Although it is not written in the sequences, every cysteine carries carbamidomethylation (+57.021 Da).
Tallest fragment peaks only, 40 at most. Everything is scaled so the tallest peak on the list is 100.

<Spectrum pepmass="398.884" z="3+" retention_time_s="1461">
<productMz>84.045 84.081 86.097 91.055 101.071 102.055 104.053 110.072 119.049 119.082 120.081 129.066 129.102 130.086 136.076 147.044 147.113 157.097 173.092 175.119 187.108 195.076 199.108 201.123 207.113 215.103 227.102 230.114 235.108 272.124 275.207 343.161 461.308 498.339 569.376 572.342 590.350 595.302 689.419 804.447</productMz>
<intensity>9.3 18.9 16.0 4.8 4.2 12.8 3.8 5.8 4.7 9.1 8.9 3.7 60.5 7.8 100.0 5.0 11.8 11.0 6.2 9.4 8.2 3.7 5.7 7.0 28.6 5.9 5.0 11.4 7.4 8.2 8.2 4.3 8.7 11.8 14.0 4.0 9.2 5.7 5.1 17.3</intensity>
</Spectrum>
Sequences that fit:
* YAGVDVESVKK, probability 99%
Modifications: none | Share of listed intensity explained: 72% | Cleavages seen: 7 of 10 | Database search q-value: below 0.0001 | Source protein: Amidohydrolase family protein (MXAN_0094, Q1DG46) | Protein positions: 321-331 | Species: Myxococcus xanthus
Matched peaks: 84.045 immonium E-H2O, 84.081 immonium K-NH3, 101.071 int(AG-CO), 102.055 immonium E, 129.066 int(AG), 129.102 y1-H2O, 130.086 y1-NH3, 136.076 immonium Y, 147.113 y1, 157.097 int(GV), 187.108 int(SV), 207.113 a2, 215.103 int(VD), 235.108 b2, 272.124 int(GVD), 275.207 y2, 343.161 int(AGVD), 461.308 y4, 572.342 y5-H2O, 590.350 y5, 689.419 y6, 804.447 y7

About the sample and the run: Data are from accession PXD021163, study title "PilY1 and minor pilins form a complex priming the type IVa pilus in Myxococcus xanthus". The sample comes from Myxococcus xanthus DK 1622. Recorded for this sample: strain: DK1622 derivative. The protease used was trypsin. Data were collected on Q Exactive.